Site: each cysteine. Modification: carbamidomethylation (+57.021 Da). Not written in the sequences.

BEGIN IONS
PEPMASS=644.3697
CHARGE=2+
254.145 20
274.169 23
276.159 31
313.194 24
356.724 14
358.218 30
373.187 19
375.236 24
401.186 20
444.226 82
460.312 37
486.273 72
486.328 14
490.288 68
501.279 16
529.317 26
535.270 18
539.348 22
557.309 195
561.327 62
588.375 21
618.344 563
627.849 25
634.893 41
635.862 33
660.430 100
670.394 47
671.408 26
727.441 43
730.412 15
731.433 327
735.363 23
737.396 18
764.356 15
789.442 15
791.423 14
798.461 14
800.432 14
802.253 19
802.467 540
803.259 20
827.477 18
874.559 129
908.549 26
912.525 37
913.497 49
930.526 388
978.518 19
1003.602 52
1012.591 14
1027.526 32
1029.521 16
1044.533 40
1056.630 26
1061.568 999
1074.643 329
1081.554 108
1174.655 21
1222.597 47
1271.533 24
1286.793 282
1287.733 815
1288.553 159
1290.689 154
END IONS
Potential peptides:
1. LIMQALGAK(hib)EK (confidence 0.90)
Molecular formula: C57H102N14O17S | Matched intensity: 68% | Cleavages seen: 9 of 10 | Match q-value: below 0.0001 | Precursor neutral mass: 1286.725 Da
Annotation: 276.159 is y2+, 490.288 is y3+, 561.327 is y4+, 618.344 is y5+, 731.433 is y6+, 802.467 is y7+, 930.526 is y8+, 1061.568 is y9+, 1174.655 is y10+, 358.218 is b3+, 486.273 is b4+, 557.309 is b5+, 670.394 is b6+, 798.461 is b8+, 1012.591 is b9+, 912.525 is y8-H2O+, 913.497 is y8-NH3+, 1044.533 is y9-NH3+, 529.317 is a5+, 635.862 is p-NH3++, 1287.733 is p+, 444.226 is internal IMQA

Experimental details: The sample is from Mus musculus. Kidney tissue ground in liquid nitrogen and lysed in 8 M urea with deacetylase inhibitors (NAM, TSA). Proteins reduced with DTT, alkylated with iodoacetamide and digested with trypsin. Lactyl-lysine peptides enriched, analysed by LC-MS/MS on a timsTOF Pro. Recorded for this sample: material: kidney. Proteolysis was carried out with trypsin. MS/MS acquired on timsTOF Pro. Processing: isotope clusters collapsed and converted to charge 1; other peaks left as measured.